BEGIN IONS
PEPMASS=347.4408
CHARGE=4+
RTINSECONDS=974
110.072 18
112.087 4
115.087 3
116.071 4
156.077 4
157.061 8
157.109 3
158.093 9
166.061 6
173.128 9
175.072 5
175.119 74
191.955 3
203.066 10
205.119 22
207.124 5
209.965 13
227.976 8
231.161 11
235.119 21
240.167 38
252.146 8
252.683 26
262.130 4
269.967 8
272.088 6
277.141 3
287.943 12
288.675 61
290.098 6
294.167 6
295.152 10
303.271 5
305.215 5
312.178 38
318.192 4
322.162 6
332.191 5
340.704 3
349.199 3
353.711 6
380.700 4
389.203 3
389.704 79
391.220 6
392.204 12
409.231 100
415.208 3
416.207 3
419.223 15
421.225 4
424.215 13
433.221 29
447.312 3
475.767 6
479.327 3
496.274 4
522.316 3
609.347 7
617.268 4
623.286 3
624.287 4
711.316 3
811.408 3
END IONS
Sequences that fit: {"(+304.21)-RN(+0.98)SDSLPHR": "very strong, 99%"}
Mods: a TMTpro tag on the N-terminus and deamidation on N2; Theoretical neutral mass: 1385.7336 Da; Share of listed intensity explained: 70%; Cleavages seen: 8 of 8; Protein: N-alpha-acetyltransferase 15, NatA auxiliary subunit (NAA15, Q9BXJ9); Residues: 757-765; Protein's organism: Homo sapiens; Precursor neutral mass: 1385.734 Da; Residues whose order the peaks leave open: none
Peak labels: 175.119 [y1+] | 312.178 [y2+] | 409.231 [y3+] | 205.119 [y3++] | 522.316 [y4+] | 609.347 [y5+] | 811.408 [y7+] | 231.161 [b1++] | 288.675 [b2++] | 332.191 [b3++] | 389.704 [b4++] | 433.221 [b5++] | 157.109 [y1-H2O+] | 158.093 [y1-NH3+] | 294.167 [y2-H2O+] | 295.152 [y2-NH3+] | 391.220 [y3-H2O+] | 392.204 [y3-NH3+] | 380.700 [b4-H2O++] | 424.215 [b5-H2O++] | 175.072 [N(+0.98)S-CO internal] | 203.066 [N(+0.98)S internal] | 207.124 [PH-CO internal] | 235.119 [PH internal] | 272.088 [SDS-H2O internal] | 290.098 [SDS internal] | 110.072 [imm(H)] | 112.087 [imm(R-NH3)] | 305.215 [whole tag]

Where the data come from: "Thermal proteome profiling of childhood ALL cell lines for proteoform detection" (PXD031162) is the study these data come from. Sample origin: Homo sapiens. Sample details: material: cells; health: childhood B cell precursor acute lymphoblastic leukemia; extract: soluble protein after heat treatment; fraction: 55. enzyme=trypsin. How were the spectra acquired? On Q Exactive HF, using HCD.